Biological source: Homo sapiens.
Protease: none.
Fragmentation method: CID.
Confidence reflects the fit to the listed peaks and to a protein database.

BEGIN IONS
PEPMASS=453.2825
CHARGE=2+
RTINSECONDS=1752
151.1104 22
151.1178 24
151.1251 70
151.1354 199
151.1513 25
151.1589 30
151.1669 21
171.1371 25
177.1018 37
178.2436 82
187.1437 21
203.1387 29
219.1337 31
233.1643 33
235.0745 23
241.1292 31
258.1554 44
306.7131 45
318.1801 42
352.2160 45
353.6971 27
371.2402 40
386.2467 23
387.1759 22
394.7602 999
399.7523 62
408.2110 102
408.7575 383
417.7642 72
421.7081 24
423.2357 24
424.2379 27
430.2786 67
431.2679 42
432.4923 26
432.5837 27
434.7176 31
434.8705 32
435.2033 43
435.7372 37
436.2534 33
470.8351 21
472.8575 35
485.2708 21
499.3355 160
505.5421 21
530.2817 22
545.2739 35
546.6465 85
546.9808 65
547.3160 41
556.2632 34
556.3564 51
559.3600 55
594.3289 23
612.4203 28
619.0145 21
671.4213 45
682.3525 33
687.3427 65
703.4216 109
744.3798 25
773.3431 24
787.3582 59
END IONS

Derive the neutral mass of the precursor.
By the relation M = (m/z − 1.00728) × 2, M is 904.550 Da.

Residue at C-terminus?
Alanine (A).

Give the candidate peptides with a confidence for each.
TRIKGFIA
Confidence: 99%

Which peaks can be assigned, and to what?
| m/z | ion |
|---|---|
| 203.1387 | y2 |
| 241.1292 | b2-17 |
| 258.1554 | b2 |
| 318.1801 | int(GFI) |
| 352.2160 | b6(2+) |
| 371.2402 | b3 |
| 399.7523 | b7-18(2+) |
| 408.7575 | b7(2+) |
| 499.3355 | b4 |
| 556.3564 | b5 |
| 703.4216 | b6 |

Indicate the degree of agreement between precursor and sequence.
A theoretical m/z of 453.2820 puts the error at +1.1 ppm.

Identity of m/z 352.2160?
The annotation at m/z 352.2160 is b6(2+), which stands for the first 6 residues (TRIKGF), charge 2+.

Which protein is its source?
Vesicle transport protein SFT2B (SFT2D2, O95562), residues 32 to 39.